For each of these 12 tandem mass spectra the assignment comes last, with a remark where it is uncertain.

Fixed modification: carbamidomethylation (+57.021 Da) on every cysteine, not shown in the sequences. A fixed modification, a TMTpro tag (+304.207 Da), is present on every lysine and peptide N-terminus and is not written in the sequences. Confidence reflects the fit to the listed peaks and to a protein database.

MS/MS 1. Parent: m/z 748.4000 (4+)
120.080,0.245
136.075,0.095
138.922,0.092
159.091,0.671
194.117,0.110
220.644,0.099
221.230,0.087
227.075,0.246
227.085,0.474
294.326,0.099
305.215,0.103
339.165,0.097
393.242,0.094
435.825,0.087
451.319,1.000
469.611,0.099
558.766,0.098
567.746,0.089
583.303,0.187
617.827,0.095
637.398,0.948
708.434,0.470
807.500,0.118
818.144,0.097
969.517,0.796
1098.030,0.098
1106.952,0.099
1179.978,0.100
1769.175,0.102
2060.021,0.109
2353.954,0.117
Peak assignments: no assignments
Matches: no reliable match

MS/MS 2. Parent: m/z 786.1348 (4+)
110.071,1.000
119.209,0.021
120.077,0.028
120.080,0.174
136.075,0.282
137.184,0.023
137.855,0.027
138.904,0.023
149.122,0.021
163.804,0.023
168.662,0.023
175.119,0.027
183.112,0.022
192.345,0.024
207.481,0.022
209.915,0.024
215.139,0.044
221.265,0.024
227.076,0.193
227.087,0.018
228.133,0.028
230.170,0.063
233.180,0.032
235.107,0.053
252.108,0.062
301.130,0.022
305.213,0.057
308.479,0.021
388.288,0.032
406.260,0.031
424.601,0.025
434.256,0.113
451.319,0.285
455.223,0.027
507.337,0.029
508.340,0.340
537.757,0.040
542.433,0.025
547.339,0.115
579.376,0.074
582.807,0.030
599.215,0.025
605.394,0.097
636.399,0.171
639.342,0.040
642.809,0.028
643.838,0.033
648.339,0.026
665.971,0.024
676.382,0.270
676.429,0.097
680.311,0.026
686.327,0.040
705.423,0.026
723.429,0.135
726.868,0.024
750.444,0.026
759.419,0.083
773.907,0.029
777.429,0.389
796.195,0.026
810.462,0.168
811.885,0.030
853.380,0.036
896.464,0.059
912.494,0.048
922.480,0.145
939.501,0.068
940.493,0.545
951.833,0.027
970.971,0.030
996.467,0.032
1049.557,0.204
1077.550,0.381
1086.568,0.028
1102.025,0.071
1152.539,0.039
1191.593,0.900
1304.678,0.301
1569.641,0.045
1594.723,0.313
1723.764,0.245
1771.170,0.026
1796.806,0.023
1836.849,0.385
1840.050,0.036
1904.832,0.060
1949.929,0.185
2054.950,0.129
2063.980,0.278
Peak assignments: no assignments
Matches: no reliable match

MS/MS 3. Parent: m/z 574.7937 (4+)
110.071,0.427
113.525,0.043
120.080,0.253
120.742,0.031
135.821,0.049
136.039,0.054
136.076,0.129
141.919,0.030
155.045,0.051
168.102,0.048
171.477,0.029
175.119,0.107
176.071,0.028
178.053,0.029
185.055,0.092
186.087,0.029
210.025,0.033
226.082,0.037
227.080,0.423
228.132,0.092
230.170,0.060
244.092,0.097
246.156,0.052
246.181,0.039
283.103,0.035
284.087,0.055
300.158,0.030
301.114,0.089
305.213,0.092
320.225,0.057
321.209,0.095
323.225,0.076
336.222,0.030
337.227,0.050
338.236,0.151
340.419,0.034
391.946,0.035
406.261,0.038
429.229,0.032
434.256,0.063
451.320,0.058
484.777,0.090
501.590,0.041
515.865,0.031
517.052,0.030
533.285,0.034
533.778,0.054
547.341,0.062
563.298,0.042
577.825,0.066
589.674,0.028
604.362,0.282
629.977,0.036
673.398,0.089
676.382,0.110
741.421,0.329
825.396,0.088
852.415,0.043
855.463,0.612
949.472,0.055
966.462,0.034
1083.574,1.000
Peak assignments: no assignments
Matches: no peptide assigned

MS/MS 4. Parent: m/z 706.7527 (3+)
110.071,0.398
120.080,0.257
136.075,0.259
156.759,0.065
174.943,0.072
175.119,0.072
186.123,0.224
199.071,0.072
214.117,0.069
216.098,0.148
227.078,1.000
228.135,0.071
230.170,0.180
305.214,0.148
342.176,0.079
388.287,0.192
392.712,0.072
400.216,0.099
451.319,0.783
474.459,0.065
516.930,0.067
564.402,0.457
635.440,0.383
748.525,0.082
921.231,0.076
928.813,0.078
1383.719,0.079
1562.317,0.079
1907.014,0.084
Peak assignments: no assignments
Matches: unknown

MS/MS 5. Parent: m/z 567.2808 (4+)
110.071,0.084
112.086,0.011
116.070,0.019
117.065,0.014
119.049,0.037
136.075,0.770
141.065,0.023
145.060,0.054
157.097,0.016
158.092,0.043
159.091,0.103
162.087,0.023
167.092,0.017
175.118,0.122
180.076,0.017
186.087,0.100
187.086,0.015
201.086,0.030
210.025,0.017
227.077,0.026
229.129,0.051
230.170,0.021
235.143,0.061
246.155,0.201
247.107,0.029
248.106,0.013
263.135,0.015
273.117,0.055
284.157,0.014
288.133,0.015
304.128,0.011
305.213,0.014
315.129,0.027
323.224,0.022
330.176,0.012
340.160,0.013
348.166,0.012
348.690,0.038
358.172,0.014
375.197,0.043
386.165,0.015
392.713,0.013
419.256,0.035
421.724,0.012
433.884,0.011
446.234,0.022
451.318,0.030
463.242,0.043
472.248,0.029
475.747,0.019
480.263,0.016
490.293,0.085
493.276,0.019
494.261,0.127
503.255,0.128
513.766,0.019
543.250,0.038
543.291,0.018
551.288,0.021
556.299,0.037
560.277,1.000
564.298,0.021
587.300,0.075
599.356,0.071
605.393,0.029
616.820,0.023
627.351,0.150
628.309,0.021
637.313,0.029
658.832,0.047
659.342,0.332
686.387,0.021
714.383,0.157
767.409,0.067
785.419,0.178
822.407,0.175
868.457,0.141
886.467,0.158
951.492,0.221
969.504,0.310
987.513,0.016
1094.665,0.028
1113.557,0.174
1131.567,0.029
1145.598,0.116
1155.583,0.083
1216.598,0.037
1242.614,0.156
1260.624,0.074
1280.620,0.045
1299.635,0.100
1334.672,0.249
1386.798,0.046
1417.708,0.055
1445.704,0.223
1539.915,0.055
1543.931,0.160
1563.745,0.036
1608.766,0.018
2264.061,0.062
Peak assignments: no assignments
Matches: no reliable match

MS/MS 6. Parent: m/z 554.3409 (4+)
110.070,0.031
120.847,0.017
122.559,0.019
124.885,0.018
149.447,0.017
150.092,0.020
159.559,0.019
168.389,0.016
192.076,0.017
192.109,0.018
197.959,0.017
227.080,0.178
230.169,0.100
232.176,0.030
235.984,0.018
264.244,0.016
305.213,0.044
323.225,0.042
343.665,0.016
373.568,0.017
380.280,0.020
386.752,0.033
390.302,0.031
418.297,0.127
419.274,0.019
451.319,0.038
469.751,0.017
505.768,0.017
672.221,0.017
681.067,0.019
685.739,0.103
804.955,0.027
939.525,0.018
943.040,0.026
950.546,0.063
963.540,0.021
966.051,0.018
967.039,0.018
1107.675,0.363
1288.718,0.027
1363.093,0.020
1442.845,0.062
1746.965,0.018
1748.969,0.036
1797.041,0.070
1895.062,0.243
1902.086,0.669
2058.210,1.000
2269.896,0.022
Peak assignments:
451.32: y1
1442.85: y7
1797.04: y10
418.30: b1
386.75: b4²⁺
390.30: a1
1107.68: precursor²⁺
305.21: cleaved tag
Matches:
  IPTRPFEEGKK (low)

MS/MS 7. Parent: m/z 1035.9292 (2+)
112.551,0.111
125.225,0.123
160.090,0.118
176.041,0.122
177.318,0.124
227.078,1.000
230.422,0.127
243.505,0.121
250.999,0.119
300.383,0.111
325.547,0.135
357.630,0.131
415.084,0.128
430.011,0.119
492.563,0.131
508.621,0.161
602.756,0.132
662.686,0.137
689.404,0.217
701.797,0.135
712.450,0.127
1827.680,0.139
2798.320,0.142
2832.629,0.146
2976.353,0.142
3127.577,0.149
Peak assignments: no assignments
Matches: no peptide assigned

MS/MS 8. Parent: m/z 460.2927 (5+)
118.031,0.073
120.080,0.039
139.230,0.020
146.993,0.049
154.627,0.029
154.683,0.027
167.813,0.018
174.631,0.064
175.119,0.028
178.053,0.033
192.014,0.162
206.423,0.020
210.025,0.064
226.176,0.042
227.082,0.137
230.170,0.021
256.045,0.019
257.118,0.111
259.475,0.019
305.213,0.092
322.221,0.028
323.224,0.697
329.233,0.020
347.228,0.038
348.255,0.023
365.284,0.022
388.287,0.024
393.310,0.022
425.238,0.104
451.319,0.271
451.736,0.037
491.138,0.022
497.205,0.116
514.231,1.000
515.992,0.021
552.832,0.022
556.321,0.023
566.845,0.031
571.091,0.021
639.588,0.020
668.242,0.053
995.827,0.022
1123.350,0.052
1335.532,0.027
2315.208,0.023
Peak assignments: no assignments
Matches: none found

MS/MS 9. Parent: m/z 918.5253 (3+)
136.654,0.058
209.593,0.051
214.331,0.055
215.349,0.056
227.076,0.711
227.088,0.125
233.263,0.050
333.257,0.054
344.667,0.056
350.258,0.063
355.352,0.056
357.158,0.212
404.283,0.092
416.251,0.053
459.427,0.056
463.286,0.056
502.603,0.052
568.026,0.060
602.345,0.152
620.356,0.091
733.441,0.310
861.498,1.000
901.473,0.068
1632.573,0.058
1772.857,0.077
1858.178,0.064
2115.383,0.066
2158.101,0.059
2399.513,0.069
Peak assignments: no assignments
Matches: no confident match

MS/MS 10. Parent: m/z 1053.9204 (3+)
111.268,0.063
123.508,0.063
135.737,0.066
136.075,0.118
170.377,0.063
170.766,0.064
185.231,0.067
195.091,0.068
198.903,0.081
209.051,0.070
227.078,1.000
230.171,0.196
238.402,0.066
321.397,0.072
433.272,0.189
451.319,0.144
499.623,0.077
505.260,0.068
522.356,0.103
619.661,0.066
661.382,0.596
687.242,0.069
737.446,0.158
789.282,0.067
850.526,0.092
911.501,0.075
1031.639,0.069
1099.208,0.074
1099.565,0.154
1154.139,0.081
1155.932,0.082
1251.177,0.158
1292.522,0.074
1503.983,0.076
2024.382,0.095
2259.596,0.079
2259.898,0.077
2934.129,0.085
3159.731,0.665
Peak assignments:
451.32: y1
522.36: y2
737.45: y4
850.53: y5
433.27: b1
661.38: b3
3159.73: precursor
Matches:
  QIDPDLGSQEDFKDLLQSAK (fairly high)
Formula: C121[13C]21H230N28[15N]6O45
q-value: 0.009

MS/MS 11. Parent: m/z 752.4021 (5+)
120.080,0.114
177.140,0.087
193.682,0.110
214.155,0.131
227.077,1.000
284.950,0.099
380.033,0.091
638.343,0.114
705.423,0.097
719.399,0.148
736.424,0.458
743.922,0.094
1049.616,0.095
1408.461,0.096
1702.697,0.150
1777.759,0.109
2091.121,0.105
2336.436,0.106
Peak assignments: no assignments
Matches: no confident match

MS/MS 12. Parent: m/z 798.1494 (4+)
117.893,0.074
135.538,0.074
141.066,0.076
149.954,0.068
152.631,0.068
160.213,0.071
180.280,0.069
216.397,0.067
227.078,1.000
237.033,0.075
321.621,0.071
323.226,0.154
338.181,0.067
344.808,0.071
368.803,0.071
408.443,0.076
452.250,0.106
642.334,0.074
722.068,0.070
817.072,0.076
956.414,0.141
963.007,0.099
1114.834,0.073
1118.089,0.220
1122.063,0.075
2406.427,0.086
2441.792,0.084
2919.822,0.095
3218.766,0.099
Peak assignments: no assignments
Matches: unknown

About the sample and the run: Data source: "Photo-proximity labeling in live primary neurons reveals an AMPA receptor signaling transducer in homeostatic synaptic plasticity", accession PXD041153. Sample from Rattus norvegicus. Photo-proximity labeling with antibody-conjugated flavin photocatalysts was used in live primary rat neurons to biotinylate and recover proteins near the GluA1 subunit of AMPA receptors. Enriched proteins were quantified by TMT multiplexed proteomics to find interactors, leading to a calcium sensor involved in homeostatic plasticity. Enzyme used for proteolysis: trypsin. Instrument: Orbitrap Exploris 480. Peaks come from MaxQuant's processed lists, in which most multiply charged fragments are given as 1+.